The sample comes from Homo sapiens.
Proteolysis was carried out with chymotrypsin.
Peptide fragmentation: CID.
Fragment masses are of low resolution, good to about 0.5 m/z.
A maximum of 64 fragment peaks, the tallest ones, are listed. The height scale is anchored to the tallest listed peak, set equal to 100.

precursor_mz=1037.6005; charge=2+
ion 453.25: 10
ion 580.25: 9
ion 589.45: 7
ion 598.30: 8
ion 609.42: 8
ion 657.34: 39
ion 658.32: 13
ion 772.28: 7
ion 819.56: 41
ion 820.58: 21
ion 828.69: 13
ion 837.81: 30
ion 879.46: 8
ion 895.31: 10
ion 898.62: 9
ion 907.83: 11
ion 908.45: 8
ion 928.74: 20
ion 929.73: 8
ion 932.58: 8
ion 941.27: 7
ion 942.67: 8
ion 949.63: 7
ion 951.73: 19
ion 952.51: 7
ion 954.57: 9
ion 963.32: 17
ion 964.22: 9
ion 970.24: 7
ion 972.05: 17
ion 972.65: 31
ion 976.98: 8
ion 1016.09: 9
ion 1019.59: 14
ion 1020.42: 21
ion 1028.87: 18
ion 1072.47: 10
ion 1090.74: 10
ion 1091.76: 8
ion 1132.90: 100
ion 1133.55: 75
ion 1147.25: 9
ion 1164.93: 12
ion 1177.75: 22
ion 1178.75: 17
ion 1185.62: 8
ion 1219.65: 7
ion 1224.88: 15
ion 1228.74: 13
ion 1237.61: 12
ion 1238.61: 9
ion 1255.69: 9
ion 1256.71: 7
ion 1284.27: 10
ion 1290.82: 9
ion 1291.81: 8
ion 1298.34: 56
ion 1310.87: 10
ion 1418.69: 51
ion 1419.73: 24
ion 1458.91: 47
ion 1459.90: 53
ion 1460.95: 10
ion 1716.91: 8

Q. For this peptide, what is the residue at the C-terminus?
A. L/I, that is, leucine or isoleucine.

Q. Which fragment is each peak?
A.
609.42  y5
819.56  y7 +PI
932.58  y8 +L
1019.59  y9 +S
1090.74  y10 +A
1177.75  y11 +S
589.45  y11++
1290.82  y12 +L
1458.91  y14 +PA
837.81  y17++ +GGT
895.31  y18++ +D
951.73  y19++ +L
1255.69  b14
972.05  b20++
828.69  y17-H2O++
598.30  b7-H2O
879.46  b10-H2O
1237.61  b14-H2O
1028.87  p-H2O++
820.58  y7 isotope
1091.76  y10 isotope
1178.75  y11 isotope
1238.61  b14-H2O isotope
1256.71  b14 isotope
1291.81  y12 isotope
1459.90  y14 isotope

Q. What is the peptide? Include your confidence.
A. TALDGGTPALSASLPIHIKVL 99%

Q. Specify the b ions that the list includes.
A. b14 and b20.

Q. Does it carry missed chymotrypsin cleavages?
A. Cleavage did not occur after L3 and L10; the total is 2.

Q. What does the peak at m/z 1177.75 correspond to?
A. Ion y11 is the peak at m/z 1177.75: the last 11 residues (SASLPIHIKVL), charge 1+.